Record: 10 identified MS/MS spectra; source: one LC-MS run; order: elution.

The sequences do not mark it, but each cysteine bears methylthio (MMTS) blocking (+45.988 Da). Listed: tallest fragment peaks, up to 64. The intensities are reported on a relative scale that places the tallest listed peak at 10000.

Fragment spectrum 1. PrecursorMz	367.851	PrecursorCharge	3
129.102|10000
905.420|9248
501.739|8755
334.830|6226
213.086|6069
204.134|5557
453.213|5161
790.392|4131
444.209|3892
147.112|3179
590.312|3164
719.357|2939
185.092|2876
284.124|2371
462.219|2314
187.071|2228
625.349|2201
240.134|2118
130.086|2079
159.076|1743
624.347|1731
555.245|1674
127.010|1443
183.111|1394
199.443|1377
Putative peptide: VPDAEKEEGK - 99%
Annotation:
- y1+ +K, 147.112
- y2+ +G, 204.134
- y4+ +EE, 462.219
- y5+ +K, 590.312
- y6+ +E, 719.357
- y7+ +A, 790.392
- y8+ +D, 905.420
- y8++, 453.213
- y9++ +P, 501.739
- y9+++, 334.830
- y1-H2O+, 129.102
- y1-NH3+, 130.086
- y4-H2O+, 444.209
- int. DA-CO, 159.076
- int. PD-CO, 185.092
- int. DA, 187.071
- int. PD, 213.086
- int. PDA, 284.124

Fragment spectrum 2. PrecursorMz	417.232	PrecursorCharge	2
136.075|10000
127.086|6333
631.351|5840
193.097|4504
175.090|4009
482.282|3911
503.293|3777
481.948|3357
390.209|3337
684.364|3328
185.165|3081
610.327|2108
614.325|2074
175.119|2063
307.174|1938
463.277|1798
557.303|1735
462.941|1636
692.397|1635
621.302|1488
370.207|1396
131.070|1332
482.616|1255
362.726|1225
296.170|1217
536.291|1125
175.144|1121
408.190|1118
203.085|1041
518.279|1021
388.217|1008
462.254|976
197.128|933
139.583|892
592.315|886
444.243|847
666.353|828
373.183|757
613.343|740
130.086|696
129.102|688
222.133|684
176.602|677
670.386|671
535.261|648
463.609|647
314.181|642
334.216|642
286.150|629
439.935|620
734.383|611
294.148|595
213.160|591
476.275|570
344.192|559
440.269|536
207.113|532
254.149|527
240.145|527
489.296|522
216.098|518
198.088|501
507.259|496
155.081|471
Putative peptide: VLNVNM(+15.99)K - 90%
Annotation:
- y2+ +M(+15.99)K, 294.148
- y3+ +N, 408.190
- y4+ +V, 507.259
- y5+ +N, 621.302
- y6+ +L, 734.383
- b2+ +VL, 213.160
- y1-H2O+, 129.102
- y1-NH3+, 130.086
- y3-CH4SO+, 344.192
- y5-CH4SO+, 557.303
- y6-CH4SO+, 670.386
- a2+, 185.165

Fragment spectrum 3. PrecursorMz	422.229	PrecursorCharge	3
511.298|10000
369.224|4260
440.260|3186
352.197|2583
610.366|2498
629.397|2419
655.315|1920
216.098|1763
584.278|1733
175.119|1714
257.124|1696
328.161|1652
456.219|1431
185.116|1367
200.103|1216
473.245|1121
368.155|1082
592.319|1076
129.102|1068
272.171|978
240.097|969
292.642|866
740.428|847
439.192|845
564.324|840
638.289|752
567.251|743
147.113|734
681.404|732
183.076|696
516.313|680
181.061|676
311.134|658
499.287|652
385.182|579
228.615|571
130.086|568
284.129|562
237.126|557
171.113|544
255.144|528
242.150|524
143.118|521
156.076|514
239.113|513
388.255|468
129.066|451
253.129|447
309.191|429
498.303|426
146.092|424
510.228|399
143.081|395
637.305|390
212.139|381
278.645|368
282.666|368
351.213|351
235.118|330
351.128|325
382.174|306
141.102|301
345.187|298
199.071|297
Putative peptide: AQQQQAVAAPPR - 99%
Annotation:
- y1+ +R, 175.119
- y2+ +P, 272.171
- y3+ +P, 369.224
- y3++, 185.116
- y4+ +A, 440.260
- y5+ +A, 511.298
- y6+ +V, 610.366
- y7+ +A, 681.404
- b2+ +AQ, 200.103
- b3+ +Q, 328.161
- b4+ +Q, 456.219
- b5+ +Q, 584.278
- b6+ +A, 655.315
- y2-NH3+, 255.144
- y3-H2O+, 351.213
- y3-NH3+, 352.197
- b2-NH3+, 183.076
- b3-NH3+, 311.134
- b4-NH3+, 439.192
- b5-NH3+, 567.251
- b6-H2O+, 637.305
- b6-NH3+, 638.289
- int. AA, 143.081
- int. AV-CO, 143.118
- int. AV, 171.113
- int. AVA, 242.150
- int. QQ, 257.124
- int. QQQ, 385.182

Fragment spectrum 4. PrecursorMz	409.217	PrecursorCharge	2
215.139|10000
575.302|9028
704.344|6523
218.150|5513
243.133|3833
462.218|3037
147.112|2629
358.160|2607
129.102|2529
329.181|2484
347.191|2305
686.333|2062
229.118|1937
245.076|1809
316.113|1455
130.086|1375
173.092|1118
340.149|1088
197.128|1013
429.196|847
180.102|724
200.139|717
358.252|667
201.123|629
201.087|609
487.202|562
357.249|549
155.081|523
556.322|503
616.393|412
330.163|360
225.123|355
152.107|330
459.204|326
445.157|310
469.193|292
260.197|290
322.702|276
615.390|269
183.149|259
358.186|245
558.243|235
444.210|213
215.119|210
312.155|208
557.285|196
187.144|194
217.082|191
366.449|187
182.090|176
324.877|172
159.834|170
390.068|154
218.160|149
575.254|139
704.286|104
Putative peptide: LELDEAK - 99%
Annotation:
- y1+ +K, 147.112
- y2+ +A, 218.150
- y3+ +E, 347.191
- y4+ +D, 462.218
- y5+ +L, 575.302
- y6+ +E, 704.344
- b2+ +LE, 243.133
- y1-H2O+, 129.102
- y1-NH3+, 130.086
- y2-H2O+, 200.139
- y2-NH3+, 201.123
- y3-H2O+, 329.181
- y3-NH3+, 330.163
- y4-H2O+, 444.210
- y6-H2O+, 686.333
- b2-H2O+, 225.123
- a2+, 215.139
- int. EA-CO, 173.092
- int. EA, 201.087
- int. DE-CO, 217.082
- int. LD, 229.118
- int. DE, 245.076
- int. DEA, 316.113
- int. ELD-H2O, 340.149
- int. ELD, 358.160
- int. LDEA, 429.196
- int. ELDE, 487.202

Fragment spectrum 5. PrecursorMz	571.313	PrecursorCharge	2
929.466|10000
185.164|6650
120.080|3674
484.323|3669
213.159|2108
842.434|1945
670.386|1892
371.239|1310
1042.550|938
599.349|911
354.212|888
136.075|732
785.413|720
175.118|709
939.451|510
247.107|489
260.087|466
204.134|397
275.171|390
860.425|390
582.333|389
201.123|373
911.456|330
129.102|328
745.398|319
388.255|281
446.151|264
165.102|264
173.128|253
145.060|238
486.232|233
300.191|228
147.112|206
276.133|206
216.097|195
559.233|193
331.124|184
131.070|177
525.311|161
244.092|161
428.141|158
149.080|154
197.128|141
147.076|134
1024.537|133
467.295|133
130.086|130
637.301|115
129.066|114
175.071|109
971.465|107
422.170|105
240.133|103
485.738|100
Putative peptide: VLSGDADLPVR - 99%
Annotation:
- y1+ +R, 175.118
- y3+ +PV, 371.239
- y4+ +L, 484.323
- y5+ +D, 599.349
- y6+ +A, 670.386
- y7+ +D, 785.413
- y8+ +G, 842.434
- y9+ +S, 929.466
- y10+ +L, 1042.550
- b2+ +VL, 213.159
- b3+ +S, 300.191
- y3-NH3+, 354.212
- y4-NH3+, 467.295
- y9-H2O+, 911.456
- y10-H2O+, 1024.537
- a2+, 185.164
- int. SG, 145.060
- int. LS-CO, 173.128
- int. PV, 197.128
- int. LS, 201.123
- int. GDA, 244.092
- int. SGD, 260.087
- int. SGDA, 331.124

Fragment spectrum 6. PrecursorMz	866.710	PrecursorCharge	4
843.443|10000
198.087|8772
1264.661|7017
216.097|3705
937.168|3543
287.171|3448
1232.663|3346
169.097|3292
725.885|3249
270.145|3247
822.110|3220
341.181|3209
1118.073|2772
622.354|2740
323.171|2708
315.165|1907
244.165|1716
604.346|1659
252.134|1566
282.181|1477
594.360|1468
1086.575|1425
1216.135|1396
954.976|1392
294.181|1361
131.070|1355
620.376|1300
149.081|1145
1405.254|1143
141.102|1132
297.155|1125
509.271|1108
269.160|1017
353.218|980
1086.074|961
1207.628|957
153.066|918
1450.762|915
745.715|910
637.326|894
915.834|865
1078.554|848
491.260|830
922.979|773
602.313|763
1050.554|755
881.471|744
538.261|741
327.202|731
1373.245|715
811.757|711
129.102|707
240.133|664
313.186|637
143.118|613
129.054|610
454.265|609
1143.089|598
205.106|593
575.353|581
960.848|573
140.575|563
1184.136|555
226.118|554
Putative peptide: GSAVPATAPALPPVPTKPM(+15.99)VDSRPPAPTAAPSSSPK - 90%
Annotation:
- y2+ +PK, 244.165
- y6+, 602.313
- y13+, 1207.628
- y15+ +SR, 1450.762
- y15++, 725.885
- y19++, 954.976
- y22++ +PTK, 1118.073
- y22+++, 745.715
- y24++ +PV, 1216.135
- y25++ +P, 1264.661
- y25+++, 843.443
- y28++ +PAL, 1405.254
- y28+++, 937.168
- y29+++ +A, 960.848
- y32+++ +PAT, 1050.554
- b3+ +GSA, 216.097
- b4+ +V, 315.165
- y1-H2O+, 129.102
- y3-H2O+, 313.186
- y19-CH4SO++, 922.979
- y22-CH4SO++, 1086.074
- y24-CH4SO++, 1184.136
- y25-CH4SO++, 1232.663
- y28-CH4SO++, 1373.245
- b3-H2O+, 198.087
- b4-H2O+, 297.155
- b8-H2O+, 637.326
- a4+, 287.171
- int. PA-CO, 141.102
- int. PA, 169.097
- int. APA, 240.133
- int. PAT-H2O, 252.134
- int. PAT, 270.145
- int. PAL, 282.181
- int. PPV, 294.181
- int. PTK, 327.202
- int. PATA, 341.181
- int. APAL, 353.218
- int. PATAPA, 509.271
- int. PALPPV, 575.353
- int. PPVPTK, 620.376
- y22-CH4SO++ 13C, 1086.575

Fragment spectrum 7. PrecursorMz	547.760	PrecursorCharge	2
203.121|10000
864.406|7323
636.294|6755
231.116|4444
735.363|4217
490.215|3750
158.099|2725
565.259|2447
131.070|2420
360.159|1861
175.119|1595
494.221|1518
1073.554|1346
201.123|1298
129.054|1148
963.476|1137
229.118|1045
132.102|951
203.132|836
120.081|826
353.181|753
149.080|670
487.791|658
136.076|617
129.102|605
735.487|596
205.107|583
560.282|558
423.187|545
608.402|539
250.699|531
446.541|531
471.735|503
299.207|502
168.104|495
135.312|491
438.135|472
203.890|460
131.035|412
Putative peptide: MVEVAAACVR - 99%
Annotation:
- y1+ +R, 175.119
- y3+ +CV, 423.187
- y4+ +A, 494.221
- y5+ +A, 565.259
- y6+ +A, 636.294
- y7+ +V, 735.363
- y8+ +E, 864.406
- y9+ +V, 963.476
- b2+ +MV, 231.116
- b3+ +E, 360.159
- a2+, 203.121
- int. VE-CO, 201.123
- int. VE, 229.118

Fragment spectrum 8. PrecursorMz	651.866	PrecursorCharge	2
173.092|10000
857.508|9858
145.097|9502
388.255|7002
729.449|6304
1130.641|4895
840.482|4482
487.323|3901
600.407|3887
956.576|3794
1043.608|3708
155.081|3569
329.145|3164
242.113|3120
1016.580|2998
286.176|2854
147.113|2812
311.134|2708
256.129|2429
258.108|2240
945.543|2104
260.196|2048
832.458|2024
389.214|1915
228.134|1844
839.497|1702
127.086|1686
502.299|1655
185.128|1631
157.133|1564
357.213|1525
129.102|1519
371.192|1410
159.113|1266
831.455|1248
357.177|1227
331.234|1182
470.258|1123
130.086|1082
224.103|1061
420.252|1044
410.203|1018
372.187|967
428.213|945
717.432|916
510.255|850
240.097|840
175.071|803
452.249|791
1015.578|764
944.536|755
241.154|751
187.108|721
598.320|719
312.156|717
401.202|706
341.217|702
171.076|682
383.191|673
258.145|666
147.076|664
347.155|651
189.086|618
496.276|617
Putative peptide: ATSSVQELVGALK - 99%
Annotation:
- y1+ +K, 147.113
- y2+ +L, 260.196
- y3+ +A, 331.234
- y4+ +G, 388.255
- y5+ +V, 487.323
- y6+ +L, 600.407
- y7+ +E, 729.449
- y8+ +Q, 857.508
- y9+ +V, 956.576
- y10+ +S, 1043.608
- y11+ +S, 1130.641
- b2+ +AT, 173.092
- b4+ +SS, 347.155
- y1-H2O+, 129.102
- y1-NH3+, 130.086
- y8-H2O+, 839.497
- y8-NH3+, 840.482
- y8-H2O++, 420.252
- b2-H2O+, 155.081
- b3-H2O+, 242.113
- b4-H2O+, 329.145
- b5-H2O+, 428.213
- a2+, 145.097
- int. SS-CO, 147.076
- int. AL-CO, 157.133
- int. SV-CO, 159.113
- int. TS-H2O, 171.076
- int. SS, 175.071
- int. AL, 185.128
- int. SV, 187.108
- int. TS, 189.086
- int. VQ, 228.134
- int. QE-H2O, 240.097
- int. QE, 258.108
- int. LVGA, 341.217
- int. VQE, 357.177
- int. QEL, 371.192
- int. VQEL, 470.258
Probable second peptide in the scan: TAIAIDTILNQK/2 at m/z 650.88, with b3+ 286.176, b4+ 357.213, y3+ 389.214, y4+ 502.299, y7+ 831.455, y8+ 944.536, y9+ 1015.578

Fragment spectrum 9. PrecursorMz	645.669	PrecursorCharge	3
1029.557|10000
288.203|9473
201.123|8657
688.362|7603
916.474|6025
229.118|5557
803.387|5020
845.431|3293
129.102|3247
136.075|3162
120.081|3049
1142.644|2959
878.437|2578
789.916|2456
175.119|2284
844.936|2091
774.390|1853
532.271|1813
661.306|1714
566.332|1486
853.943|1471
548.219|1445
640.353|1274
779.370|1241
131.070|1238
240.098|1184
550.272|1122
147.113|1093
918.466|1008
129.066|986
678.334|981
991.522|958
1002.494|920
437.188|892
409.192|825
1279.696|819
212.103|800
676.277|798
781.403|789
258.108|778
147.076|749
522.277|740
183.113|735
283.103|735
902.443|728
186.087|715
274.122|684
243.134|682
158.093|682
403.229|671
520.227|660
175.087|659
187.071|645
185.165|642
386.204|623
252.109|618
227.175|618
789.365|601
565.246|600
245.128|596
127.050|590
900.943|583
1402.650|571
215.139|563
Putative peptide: VEQGGANHILLDGVEDLR - 99%
Annotation:
- y1+ +R, 175.119
- y2+ +L, 288.203
- y3+ +D, 403.229
- y4+ +E, 532.271
- y6+ +GV, 688.362
- y7+ +D, 803.387
- y8+ +L, 916.474
- y9+ +L, 1029.557
- y10+ +I, 1142.644
- y11+ +H, 1279.696
- y11++, 640.353
- y15++, 789.916
- y16++ +Q, 853.943
- y17++ +E, 918.466
- b2+ +VE, 229.118
- y1-NH3+, 158.093
- y3-NH3+, 386.204
- y15-NH3++, 781.403
- y16-H2O++, 844.936
- y16-NH3++, 845.431
- b10-NH3+, 1002.494
- a2+, 201.123
- int. GA, 129.066
- int. QG, 186.087
- int. IL, 227.175
- int. EQ-H2O, 240.098
- int. NH, 252.109
- int. EQ, 258.108

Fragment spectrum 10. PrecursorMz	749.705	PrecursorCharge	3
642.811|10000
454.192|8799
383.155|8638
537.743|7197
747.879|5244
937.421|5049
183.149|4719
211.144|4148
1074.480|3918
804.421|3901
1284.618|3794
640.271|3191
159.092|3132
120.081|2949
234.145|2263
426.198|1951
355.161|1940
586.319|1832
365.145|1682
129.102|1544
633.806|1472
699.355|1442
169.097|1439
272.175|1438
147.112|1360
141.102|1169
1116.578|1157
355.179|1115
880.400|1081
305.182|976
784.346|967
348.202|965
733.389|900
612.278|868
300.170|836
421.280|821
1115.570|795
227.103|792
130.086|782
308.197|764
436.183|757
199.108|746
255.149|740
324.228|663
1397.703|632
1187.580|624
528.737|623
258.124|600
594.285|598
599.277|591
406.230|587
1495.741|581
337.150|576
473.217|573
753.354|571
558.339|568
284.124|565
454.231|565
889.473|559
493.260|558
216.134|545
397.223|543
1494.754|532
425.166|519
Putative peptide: (-17.03)-QSSPAWLPLPLHGGNSESTASK - 99%
Annotation:
- y1+ +K, 147.112
- y2+ +S, 234.145
- y3+ +A, 305.182
- y4+ +T, 406.230
- y5+ +S, 493.260
- y9+, 880.400
- y10+ +G, 937.421
- y11+ +H, 1074.480
- y11++, 537.743
- y12++ +L, 594.285
- y13+ +P, 1284.618
- y13++, 642.811
- y14+ +L, 1397.703
- y14++, 699.355
- y15+ +P, 1494.754
- y15++, 747.879
- y16++ +L, 804.421
- b4+, 383.155
- b5+ +A, 454.192
- b6+ +W, 640.271
- b7+ +L, 753.354
- y1-H2O+, 129.102
- y1-NH3+, 130.086
- y2-H2O+, 216.134
- y11-H2O++, 528.737
- y13-H2O++, 633.806
- b4-H2O+, 365.145
- b5-H2O+, 436.183
- a4+, 355.161
- a5+, 426.198
- a6+, 612.278
- int. PA-CO, 141.102
- int. PA, 169.097
- int. LP-CO, 183.149
- int. LP, 211.144
- int. AW, 258.124
- int. WL-CO, 272.175
- int. WL, 300.170
- int. PLP, 308.197
- int. LPL, 324.228
- int. PLH, 348.202
- int. PAW, 355.179
- int. WLP, 397.223
- int. LPLP, 421.280
- int. PLPLH, 558.339
- imm(W), 159.092

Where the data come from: Organism(s): Marchantia polymorpha. The peptides result from digestion with trypsin. The mass spectrometer used was Orbitrap Exploris 480, with HCD as the fragmentation method.